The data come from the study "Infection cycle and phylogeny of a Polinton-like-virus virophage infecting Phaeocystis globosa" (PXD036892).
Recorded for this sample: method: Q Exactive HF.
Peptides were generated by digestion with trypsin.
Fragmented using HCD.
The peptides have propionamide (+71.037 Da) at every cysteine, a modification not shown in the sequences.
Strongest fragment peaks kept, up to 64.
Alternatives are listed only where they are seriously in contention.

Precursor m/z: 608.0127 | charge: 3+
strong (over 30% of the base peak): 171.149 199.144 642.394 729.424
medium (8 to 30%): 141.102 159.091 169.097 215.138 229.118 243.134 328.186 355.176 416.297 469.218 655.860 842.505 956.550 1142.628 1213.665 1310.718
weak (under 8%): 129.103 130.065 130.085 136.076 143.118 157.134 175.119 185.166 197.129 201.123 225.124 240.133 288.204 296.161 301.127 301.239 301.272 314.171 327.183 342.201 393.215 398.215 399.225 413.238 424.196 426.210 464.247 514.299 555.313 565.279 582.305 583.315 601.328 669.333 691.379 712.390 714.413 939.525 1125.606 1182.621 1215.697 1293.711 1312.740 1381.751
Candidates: not identified
Precursor neutral mass: 1821.016 Da